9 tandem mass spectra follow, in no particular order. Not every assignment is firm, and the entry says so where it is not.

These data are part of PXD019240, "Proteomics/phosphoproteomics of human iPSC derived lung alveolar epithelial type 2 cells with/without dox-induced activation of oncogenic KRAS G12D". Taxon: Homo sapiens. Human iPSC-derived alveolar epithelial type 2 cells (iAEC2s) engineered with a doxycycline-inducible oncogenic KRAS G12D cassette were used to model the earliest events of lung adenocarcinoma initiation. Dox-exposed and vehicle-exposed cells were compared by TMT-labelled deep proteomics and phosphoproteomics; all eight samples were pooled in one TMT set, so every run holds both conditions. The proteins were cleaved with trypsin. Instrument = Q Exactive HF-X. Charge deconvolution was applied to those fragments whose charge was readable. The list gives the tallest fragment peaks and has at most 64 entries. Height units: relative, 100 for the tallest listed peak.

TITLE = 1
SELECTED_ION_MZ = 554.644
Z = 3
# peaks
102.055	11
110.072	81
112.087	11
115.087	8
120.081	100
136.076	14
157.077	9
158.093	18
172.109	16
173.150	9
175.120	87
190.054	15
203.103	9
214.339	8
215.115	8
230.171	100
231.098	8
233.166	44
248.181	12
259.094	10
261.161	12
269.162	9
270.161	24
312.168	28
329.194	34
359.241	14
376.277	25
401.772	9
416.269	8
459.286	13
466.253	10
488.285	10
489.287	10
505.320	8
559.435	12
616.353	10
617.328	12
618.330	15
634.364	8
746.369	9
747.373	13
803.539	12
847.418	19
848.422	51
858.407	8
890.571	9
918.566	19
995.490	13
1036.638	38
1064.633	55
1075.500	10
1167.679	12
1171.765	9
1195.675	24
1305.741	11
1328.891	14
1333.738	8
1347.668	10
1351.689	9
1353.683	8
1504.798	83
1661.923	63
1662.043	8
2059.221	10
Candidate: [TMT6plex]-K[TMT6plex]GWSFMHPGR as its M+1 isotope, confident
Share of listed intensity explained: 46%
Labelled peaks: 110.07 is H immonium, 112.09 is R-NH3 immonium, 120.08 is F immonium, 158.09 is y(1)-NH3, 175.12 is y(1), 215.12 is y(2)-NH3, 230.17 is intact tag, 312.17 is y(3)-NH3, 329.19 is y(3), 459.29 is b(4)²⁺, 466.25 is y(4), 559.44 is a(1), 1036.64 is a(5), 1064.63 is b(5), 1167.68 is a(6), 1195.68 is b(6)

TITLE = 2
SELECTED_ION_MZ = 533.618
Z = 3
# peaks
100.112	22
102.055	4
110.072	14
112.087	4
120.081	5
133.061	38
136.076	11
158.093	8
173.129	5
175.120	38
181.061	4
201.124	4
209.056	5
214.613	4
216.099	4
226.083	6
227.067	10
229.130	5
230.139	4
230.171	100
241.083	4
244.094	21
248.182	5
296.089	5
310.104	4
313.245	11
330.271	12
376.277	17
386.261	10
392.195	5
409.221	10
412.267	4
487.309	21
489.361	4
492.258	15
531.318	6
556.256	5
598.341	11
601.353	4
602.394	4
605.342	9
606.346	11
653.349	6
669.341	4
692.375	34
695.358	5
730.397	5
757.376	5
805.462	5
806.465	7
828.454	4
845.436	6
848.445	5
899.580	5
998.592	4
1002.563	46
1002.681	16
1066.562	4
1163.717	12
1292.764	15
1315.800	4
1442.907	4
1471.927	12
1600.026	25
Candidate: DQEK[TMT6plex]LSLM[Oxidation]YAR, confident
Share of listed intensity explained: 42%
Labelled peaks: 102.06 is E immonium, 112.09 is R-NH3 immonium, 136.08 is Y immonium, 158.09 is y(1)-NH3, 175.12 is y(1), 216.10 is a(2), 226.08 is b(2)-H2O, 227.07 is b(2)-NH3, 229.13 is y(2)-NH3, 230.17 is intact tag, 244.09 is b(2), 392.20 is y(3)-NH3, 409.22 is y(3), 492.26 is y(4)-CH4SO, 556.26 is y(4), 605.34 is y(5)-CH4SO, 669.34 is y(5), 692.38 is y(6)-CH4SO, 730.40 is b(4), 805.46 is y(7)-CH4SO

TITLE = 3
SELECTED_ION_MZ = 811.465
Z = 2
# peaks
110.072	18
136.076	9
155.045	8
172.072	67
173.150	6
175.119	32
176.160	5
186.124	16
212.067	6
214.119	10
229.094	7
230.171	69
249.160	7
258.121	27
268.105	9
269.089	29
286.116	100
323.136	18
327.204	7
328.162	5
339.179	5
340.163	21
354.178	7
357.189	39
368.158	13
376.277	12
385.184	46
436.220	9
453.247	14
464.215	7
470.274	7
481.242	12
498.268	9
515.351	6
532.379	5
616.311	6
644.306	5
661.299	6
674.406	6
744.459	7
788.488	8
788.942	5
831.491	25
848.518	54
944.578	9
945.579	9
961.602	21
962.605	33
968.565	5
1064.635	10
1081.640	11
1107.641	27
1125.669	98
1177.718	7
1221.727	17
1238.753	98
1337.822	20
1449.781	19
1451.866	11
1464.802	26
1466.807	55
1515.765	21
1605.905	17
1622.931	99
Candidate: GNNVLYISTQK[TMT6plex]R, confident
Share of listed intensity explained: 47%
Labelled peaks: 136.08 is Y immonium, 155.05 is b(2)-NH3, 172.07 is b(2), 175.12 is y(1), 230.17 is intact tag, 258.12 is a(3), 268.11 is b(3)-H2O, 269.09 is b(3)-NH3, 286.12 is b(3), 327.20 is internal NVL, 328.16 is internal NNV, 357.19 is a(4), 368.16 is b(4)-NH3, 385.18 is b(4), 470.27 is a(5), 481.24 is b(5)-NH3, 498.27 is b(5), 515.35 is y(2)-NH3, 532.38 is y(2), 644.31 is b(6)-NH3, 674.41 is internal STQK[TMT6plex], 744.46 is y(4)-NH3, 831.49 is y(5)-NH3, 848.52 is y(5), 944.58 is y(6)-NH3, 945.58 is y(6)-NH3 iso1, 961.60 is y(6), 1107.64 is y(7)-NH3

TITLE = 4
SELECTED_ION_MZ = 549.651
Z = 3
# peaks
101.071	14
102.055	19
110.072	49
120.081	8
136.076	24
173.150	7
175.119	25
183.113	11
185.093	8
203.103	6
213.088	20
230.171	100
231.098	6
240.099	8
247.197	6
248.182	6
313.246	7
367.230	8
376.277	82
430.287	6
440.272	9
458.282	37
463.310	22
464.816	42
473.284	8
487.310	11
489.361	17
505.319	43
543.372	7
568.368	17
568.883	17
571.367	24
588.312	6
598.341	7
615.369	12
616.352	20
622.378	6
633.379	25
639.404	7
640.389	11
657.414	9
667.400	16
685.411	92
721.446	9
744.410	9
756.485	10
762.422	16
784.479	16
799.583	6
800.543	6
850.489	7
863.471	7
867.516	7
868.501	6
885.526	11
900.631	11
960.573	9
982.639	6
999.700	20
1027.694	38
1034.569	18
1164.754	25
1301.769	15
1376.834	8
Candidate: [TMT6plex]-K[Succinyl]LNVTEQEK[TMT6plex], fairly confident
Share of listed intensity explained: 52%
Labelled peaks: 101.07 is Q immonium, 102.06 is E immonium, 230.17 is intact tag, 376.28 is y(1), 430.29 is a(1), 458.28 is b(1), 487.31 is y(2)-H2O, 505.32 is y(2), 543.37 is a(2), 571.37 is b(2), 615.37 is y(3)-H2O, 616.35 is y(3)-NH3, 633.38 is y(3), 657.41 is a(3), 667.40 is b(3)-H2O, 685.41 is b(3), 744.41 is y(4)-H2O, 756.49 is a(4), 762.42 is y(4), 784.48 is b(4), 863.47 is y(5), 867.52 is b(5)-H2O, 868.50 is b(5)-NH3, 885.53 is b(5)

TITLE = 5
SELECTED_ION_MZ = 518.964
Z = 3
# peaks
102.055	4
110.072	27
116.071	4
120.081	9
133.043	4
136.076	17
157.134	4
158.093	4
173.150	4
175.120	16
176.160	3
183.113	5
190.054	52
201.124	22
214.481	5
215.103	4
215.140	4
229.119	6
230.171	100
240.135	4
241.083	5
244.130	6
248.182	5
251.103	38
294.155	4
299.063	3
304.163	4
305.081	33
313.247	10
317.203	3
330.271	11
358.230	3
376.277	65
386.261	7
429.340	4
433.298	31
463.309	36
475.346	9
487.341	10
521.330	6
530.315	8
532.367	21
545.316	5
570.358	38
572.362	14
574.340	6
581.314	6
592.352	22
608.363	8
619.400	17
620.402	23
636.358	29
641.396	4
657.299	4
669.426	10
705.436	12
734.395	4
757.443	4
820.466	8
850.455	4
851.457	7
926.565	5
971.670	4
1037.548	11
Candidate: DYK[TMT6plex]VDLESK[TMT6plex], confident
Share of listed intensity explained: 45%
Labelled peaks: 102.06 is E immonium, 136.08 is Y immonium, 230.17 is intact tag, 251.10 is a(2), 376.28 is y(1), 463.31 is y(2), 572.36 is internal K[TMT6plex]VD, 574.34 is y(3)-H2O, 592.35 is y(3), 608.36 is a(3), 620.40 is internal YK[TMT6plex]V, 636.36 is b(3), 705.44 is y(4), 820.47 is y(5), 850.46 is b(5)

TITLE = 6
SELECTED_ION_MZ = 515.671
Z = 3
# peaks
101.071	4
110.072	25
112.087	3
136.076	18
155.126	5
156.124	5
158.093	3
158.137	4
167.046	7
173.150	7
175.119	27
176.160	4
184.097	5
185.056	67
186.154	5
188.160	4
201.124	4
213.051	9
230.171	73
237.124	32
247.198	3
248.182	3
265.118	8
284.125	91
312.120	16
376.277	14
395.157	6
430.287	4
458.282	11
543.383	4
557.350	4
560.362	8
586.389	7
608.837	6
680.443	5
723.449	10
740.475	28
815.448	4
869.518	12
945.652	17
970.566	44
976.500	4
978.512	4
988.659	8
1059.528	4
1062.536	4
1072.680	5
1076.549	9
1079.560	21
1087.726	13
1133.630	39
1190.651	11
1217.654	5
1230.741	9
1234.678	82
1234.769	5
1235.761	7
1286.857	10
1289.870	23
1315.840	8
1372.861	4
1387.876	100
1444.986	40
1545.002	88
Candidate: [TMT6plex]-K[Succinyl]VAK[TMT6plex]SPK[TMT6plex], tentative
Labelled peaks: 230.17 is intact tag, 376.28 is y(1), 430.29 is a(1), 458.28 is b(1), 557.35 is b(2), 560.36 is y(3), 988.66 is y(5), 1072.68 is b(5), 1087.73 is y(6), 1545.00 is precursor

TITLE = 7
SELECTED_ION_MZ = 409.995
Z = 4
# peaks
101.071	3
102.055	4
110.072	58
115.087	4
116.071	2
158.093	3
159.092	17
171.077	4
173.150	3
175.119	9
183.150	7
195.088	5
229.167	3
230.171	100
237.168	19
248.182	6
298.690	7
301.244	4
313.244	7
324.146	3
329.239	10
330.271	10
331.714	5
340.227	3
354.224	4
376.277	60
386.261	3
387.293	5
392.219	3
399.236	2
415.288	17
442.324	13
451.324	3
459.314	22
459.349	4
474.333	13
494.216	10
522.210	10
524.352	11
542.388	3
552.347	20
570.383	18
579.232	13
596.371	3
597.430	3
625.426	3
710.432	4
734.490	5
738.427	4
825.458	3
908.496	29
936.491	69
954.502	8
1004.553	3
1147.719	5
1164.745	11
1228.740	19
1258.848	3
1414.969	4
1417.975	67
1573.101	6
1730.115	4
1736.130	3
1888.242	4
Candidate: ESWHGK[TMT6plex]PLPK[TMT6plex], tentative
Labelled peaks: 102.06 is a(1), 110.07 is H immonium, 159.09 is W immonium, 230.17 is intact tag, 237.17 is y(2)²⁺, 376.28 is y(1), 522.21 is b(4)-H2O, 552.35 is internal HGK[TMT6plex], 579.23 is b(5)-H2O, 625.43 is internal GK[TMT6plex]PL, 738.43 is internal WHGK[TMT6plex], 936.49 is b(6)-H2O, 954.50 is b(6)

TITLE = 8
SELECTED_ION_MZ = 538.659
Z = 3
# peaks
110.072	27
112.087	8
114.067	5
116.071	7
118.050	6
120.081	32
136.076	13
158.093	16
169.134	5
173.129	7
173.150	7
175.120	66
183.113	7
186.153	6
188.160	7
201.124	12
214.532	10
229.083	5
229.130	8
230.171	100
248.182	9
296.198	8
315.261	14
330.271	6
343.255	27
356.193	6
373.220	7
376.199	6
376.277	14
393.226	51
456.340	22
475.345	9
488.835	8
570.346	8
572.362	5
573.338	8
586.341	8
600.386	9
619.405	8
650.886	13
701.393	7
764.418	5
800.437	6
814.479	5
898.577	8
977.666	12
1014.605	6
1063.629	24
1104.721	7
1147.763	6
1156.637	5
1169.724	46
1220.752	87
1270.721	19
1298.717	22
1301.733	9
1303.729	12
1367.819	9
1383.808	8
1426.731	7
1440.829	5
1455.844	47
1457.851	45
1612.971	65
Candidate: [TMT6plex]-LLYK[TMT6plex]QDFAR as its M+2 isotope, confident
Share of listed intensity explained: 37%
Labelled peaks: 112.09 is R-NH3 immonium, 120.08 is F immonium, 136.08 is Y immonium, 158.09 is y(1)-NH3, 175.12 is y(1), 229.13 is y(2)-NH3, 230.17 is intact tag, 315.26 is a(1), 343.26 is b(1), 376.20 is y(3)-NH3, 393.23 is y(3), 456.34 is b(2), 488.84 is b(4)²⁺, 619.41 is b(3), 764.42 is internal YK[TMT6plex]QD, 1104.72 is b(5), 1156.64 is y(7)

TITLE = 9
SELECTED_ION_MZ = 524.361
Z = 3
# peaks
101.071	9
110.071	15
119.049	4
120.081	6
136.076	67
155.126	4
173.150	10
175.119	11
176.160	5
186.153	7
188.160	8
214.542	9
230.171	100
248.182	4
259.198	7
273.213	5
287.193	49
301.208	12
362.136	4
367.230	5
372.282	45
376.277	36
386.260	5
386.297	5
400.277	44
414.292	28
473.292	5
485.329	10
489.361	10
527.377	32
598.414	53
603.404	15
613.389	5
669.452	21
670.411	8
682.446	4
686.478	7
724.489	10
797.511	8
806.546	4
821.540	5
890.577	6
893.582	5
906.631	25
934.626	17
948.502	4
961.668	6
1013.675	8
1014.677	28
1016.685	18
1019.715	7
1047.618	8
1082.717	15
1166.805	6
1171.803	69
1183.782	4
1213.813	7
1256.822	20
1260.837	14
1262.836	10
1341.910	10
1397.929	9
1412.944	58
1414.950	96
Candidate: [TMT6plex]-GIPLK[TMT6plex]NIK[TMT6plex] as its M+1 isotope, confident
Share of listed intensity explained: 27%
Labelled peaks: 230.17 is intact tag, 259.20 is a(1), 287.19 is b(1), 372.28 is a(2), 376.28 is y(1), 400.28 is b(2), 489.36 is y(2), 603.40 is y(3)